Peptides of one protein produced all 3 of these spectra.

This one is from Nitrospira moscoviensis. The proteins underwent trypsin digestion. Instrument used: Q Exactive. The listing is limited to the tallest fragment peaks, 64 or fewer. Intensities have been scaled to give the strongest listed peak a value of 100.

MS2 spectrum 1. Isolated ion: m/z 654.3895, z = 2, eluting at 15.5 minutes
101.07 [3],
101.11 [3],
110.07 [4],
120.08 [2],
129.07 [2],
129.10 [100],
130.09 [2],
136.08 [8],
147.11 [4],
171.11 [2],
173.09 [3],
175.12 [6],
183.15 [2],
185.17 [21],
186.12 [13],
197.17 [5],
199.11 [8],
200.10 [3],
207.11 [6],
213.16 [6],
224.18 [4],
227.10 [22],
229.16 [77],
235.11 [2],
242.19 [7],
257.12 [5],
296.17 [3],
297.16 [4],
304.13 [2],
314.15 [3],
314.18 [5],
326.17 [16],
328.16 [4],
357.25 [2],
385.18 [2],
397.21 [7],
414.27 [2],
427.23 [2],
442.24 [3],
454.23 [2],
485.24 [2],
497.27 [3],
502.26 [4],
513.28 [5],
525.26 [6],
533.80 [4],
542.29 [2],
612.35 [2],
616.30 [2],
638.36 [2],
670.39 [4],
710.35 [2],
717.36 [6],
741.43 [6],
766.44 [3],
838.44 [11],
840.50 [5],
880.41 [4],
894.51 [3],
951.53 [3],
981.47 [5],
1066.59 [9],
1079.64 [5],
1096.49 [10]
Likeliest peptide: KLPEVAGAQGKPL
Probability: 0.99
Fragment matches:
| m/z | ion |
|---|---|
| 101.07 | immonium Q |
| 101.11 | a1 |
| 200.10 | internal-AGA |
| 224.18 | b2-H2O |
| 229.16 | y2 |
| 242.19 | b2 |
| 257.12 | internal-GAQ |
| 314.15 | internal-GAQG |
| 314.18 | internal-QGK |
| 326.17 | internal-PEV |
| 357.25 | y3 |
| 397.21 | internal-PEVA |
| 414.27 | y4 |
| 454.23 | internal-PEVAG |
| 533.80 | y11++ |
| 670.39 | y7 |
| 741.43 | y8 |
| 840.50 | y9 |
| 894.51 | b9 |
| 951.53 | b10 |
| 1066.59 | y11 |

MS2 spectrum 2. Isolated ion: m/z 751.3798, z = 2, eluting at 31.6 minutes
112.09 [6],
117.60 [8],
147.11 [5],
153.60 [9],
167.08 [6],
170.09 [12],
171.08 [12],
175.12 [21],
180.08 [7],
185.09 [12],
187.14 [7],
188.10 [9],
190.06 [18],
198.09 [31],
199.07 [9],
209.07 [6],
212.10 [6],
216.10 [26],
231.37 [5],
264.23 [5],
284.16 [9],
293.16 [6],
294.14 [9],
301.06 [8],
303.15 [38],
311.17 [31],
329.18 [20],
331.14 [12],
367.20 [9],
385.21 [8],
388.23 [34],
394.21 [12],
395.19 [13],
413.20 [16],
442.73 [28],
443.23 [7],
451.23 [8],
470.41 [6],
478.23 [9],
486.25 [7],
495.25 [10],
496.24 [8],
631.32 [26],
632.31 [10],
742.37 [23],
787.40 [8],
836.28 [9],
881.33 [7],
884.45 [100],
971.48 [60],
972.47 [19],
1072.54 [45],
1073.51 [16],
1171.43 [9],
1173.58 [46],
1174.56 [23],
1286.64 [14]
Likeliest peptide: QSLTTSPK(+27.99)GADNVR
Probability: 0.90
Fragment matches:
| m/z | ion |
|---|---|
| 112.09 | immonium R-NH3 |
| 167.08 | internal-SP-H2O |
| 175.12 | y1 |
| 185.09 | internal-SP |
| 188.10 | a2 |
| 198.09 | b2-H2O |
| 199.07 | b2-NH3 |
| 216.10 | b2 |
| 311.17 | b3-H2O |
| 329.18 | b3 |
| 385.21 | y7-H2O++ |
| 388.23 | y3 |
| 394.21 | y7++ |
| 413.20 | b4-NH3 |
| 442.73 | y8++ |
| 486.25 | y9++ |
| 631.32 | y6 |
| 742.37 | parent-H2O++ |
| 787.40 | y7 |
| 884.45 | y8 |
| 971.48 | y9 |
| 1072.54 | y10 |
| 1173.58 | y11 |
| 1286.64 | y12 |

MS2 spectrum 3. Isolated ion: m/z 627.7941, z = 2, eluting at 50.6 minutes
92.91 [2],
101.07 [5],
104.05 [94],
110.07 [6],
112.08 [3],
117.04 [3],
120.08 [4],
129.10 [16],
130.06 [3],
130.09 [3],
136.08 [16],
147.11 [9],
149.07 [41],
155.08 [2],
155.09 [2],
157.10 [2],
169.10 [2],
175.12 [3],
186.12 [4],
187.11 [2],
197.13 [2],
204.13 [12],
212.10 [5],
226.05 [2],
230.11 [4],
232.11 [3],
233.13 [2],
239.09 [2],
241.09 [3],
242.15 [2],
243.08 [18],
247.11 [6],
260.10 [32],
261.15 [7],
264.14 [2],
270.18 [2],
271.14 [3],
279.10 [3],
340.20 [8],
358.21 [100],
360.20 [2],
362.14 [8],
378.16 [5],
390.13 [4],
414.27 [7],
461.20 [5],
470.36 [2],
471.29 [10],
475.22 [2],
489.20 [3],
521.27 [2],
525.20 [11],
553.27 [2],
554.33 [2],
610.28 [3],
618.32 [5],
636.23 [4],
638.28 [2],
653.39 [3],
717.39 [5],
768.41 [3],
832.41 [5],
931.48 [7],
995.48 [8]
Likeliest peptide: MQYDVM(+15.99)IPGGK
Probability: 0.99
Fragment matches:
| m/z | ion |
|---|---|
| 101.07 | immonium Q |
| 104.05 | immonium M |
| 129.10 | y1-H2O |
| 130.09 | y1-NH3 |
| 136.08 | immonium Y |
| 147.11 | y1 |
| 155.08 | internal-PG |
| 186.12 | y2-H2O |
| 187.11 | y2-NH3 |
| 204.13 | y2 |
| 212.10 | internal-PGG |
| 232.11 | a2 |
| 243.08 | b2-NH3 |
| 247.11 | internal-VM(+15.99) |
| 260.10 | b2 |
| 261.15 | y3 |
| 279.10 | internal-YD |
| 340.20 | y4-H2O |
| 358.21 | y4 |
| 360.20 | internal-VM(+15.99)I |
| 362.14 | internal-DVM(+15.99) |
| 378.16 | internal-YDV |
| 471.29 | y5 |
| 475.22 | internal-DVM(+15.99)I |
| 525.20 | internal-YDVM(+15.99) |
| 553.27 | y10-H2O++ |
| 554.33 | y6-CH4SO |
| 618.32 | y6 |
| 653.39 | y7-CH4SO |
| 717.39 | y7 |
| 832.41 | y8 |
| 931.48 | y9-CH4SO |
| 995.48 | y9 |

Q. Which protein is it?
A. Uncharacterized protein (NITMOv2_4475, A0A0K2GIZ3).

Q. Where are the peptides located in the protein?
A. KLPEVAGAQGKPL (141-153), QSLTTSPKGADNVR (178-191), MQYDVMIPGGK (192-202).

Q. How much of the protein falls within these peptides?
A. 17% (38 of 218 residues).